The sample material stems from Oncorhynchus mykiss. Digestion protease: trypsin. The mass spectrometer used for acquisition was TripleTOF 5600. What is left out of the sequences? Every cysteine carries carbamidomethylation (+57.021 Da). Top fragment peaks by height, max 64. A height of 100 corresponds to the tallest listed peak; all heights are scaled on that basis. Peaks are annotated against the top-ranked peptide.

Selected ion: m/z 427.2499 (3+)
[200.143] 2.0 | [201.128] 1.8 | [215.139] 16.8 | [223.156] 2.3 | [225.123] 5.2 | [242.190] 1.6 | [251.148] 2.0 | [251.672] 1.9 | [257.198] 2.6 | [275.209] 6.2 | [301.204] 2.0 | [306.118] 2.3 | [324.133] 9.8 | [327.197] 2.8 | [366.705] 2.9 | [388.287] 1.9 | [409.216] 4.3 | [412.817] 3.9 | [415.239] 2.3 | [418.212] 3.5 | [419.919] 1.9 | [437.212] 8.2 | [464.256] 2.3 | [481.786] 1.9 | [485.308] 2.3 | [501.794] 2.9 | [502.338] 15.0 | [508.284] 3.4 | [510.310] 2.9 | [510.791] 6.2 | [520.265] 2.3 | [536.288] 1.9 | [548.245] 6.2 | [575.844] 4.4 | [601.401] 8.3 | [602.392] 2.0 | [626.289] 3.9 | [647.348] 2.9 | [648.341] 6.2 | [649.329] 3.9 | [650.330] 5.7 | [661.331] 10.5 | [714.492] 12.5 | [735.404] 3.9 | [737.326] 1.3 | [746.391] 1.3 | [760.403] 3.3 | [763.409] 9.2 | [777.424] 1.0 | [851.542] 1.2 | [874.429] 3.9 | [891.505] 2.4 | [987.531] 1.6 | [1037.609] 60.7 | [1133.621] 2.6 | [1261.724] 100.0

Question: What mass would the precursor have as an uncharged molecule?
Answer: In daltons, 1278.728, from (m/z − 1.00728) × 3.

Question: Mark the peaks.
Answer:
- 1037.609: y9
- 215.139: a2
- 502.338: y4
- 714.492: y6
- 661.331: b6-H2O
- 601.401: y5
- 437.212: int IGEH
- 548.245: b5-H2O
- 275.209: y2
- 510.791: y9-NH3 2+
- 225.123: b2-H2O
- 575.844: y10 2+
- 874.429: b8-H2O
- 760.403: b7-H2O
- 510.310: y9-H2O 2+
- 1133.621: b10
- 257.198: y2-H2O
- 223.156: int HL-CO
- 485.308: y4-NH3
- 251.148: int HL
- 301.204: y5 2+
- 251.672: y4 2+
- 481.786: y8-H2O 2+
- 388.287: y3
- 987.531: b9-H2O
- 851.542: y7

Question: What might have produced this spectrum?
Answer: EIGEHLVNIKK
Confidence in the match: high